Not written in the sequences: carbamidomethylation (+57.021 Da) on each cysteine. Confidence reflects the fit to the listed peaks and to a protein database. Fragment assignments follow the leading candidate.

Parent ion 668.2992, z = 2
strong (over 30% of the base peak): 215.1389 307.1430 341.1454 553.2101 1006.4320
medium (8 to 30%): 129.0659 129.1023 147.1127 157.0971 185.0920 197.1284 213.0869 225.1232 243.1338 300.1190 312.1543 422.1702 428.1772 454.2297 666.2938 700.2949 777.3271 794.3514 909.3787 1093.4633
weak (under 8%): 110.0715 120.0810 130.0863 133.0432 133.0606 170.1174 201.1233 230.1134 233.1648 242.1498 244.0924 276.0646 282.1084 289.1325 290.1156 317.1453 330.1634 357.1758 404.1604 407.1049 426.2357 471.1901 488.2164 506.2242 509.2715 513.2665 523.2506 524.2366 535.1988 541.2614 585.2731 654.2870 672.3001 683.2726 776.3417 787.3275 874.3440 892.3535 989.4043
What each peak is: 215.1389 a2; 307.1430 y2; 1006.4320 y8; 341.1454 int PDQ; 553.2101 y4; 1093.4633 y9; 422.1702 y3; 909.3787 y7; 666.2938 y5; 312.1543 b3-H2O; 213.0869 int PD; 243.1338 b2; 225.1232 b2-H2O; 777.3271 y6-NH3; 185.0920 int SP; 794.3514 y6; 157.0971 int SP-CO; 700.2949 int PDQLMD; 454.2297 int PDQL; 147.1127 y1; 129.1023 y1-H2O; 428.1772 int SPDQ; 300.1190 int SPD; 989.4043 y8-NH3; 244.0924 int DQ; 289.1325 y2-H2O; 130.0863 y1-NH3; 290.1156 y2-NH3; 357.1758 int DQL; 201.1233 int IS; 776.3417 y6-H2O; 282.1084 int SPD-H2O; 133.0432 imm. C(cam); 524.2366 b5-H2O; 407.1049 int MDC; 585.2731 int PDQLM; 276.0646 int DC; 488.2164 int DQLM; 892.3535 y7-NH3; 404.1604 y3-H2O; 330.1634 b3; 535.1988 y4-H2O; 242.1498 int QL
Peptide call: EISPDQLMDCK - 99%
PTMs: only the fixed ones
Matched intensity: 86%
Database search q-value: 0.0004
Neutral mass: 1334.584 Da
Residues whose order the peaks leave open: E1-I2

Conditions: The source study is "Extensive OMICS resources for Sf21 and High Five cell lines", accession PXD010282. The study's record names Spodoptera frugiperda and Trichoplusia ni. Conditions of this sample: strain: Sf21; material: cells; extract: tryptic peptides, high pH reversed-phase prefractionated; method: MaxQuant Andromeda peak list, HCD FTMS. The protease here was trypsin. These are deconvoluted peaks, so an ion of higher charge, the precursor included, can appear at its 1+ m/z.